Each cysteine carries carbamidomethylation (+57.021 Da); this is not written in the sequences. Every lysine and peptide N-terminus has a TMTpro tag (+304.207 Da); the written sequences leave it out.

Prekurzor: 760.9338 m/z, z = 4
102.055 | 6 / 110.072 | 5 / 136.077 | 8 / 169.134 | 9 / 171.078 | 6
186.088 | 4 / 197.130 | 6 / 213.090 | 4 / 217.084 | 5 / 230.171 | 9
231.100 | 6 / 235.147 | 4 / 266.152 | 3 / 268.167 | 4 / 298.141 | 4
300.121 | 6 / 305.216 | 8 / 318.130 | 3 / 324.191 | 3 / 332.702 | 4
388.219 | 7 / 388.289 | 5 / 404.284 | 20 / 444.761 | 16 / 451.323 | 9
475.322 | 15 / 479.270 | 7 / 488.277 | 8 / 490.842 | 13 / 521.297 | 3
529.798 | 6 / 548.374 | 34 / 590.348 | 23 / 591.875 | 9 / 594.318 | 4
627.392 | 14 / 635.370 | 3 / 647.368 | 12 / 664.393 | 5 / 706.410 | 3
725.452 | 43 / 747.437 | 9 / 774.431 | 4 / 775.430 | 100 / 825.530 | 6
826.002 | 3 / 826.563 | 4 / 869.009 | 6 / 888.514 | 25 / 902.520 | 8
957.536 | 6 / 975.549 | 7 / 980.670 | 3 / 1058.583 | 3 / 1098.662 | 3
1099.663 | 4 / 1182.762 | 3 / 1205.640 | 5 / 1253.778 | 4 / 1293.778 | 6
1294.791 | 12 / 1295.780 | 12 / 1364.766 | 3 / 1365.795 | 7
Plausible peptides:
1. VADGQISTEVSEAPVASDKPK	0.99
Modified residues: only the fixed ones
Elemental formula: C114[13C]21H225N27[15N]6O44
Precursor mass error: +5.0 ppm
Cleavages seen: 15 of 20
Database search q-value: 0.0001
Order not shown by the fragments: T8-E9, S11-A13, P14-V15, S17-D18
Annotation: y1 = 451.32; y2 = 548.37; y3 = 980.67; y3 2+ = 490.84; y5 2+ = 591.88; y6 = 1253.78; y6 2+ = 627.39; y8 2+ = 725.45; y11 2+ = 869.01; b1 = 404.28; b2 = 475.32; b3 = 590.35; b4 = 647.37; b5 = 775.43; b6 = 888.51; b7 = 975.55; b9 = 1205.64; b7-H2O = 957.54; b8-H2O = 1058.58; a5 = 747.44; PV-CO internal = 169.13; GQ internal = 186.09; PV internal = 197.13; TE-H2O internal = 213.09; SE internal = 217.08; TE internal = 231.10; APV internal = 268.17; EAP internal = 298.14; STE-H2O internal = 300.12; STE internal = 318.13; SDK internal = 635.37; ASDK internal = 706.41; imm. E = 102.06; whole tag = 305.22

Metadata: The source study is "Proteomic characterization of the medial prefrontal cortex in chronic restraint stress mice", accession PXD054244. Derived from Mus musculus. Cleavage enzyme: trypsin. The mass spectrometer used for acquisition was Orbitrap Fusion Lumos.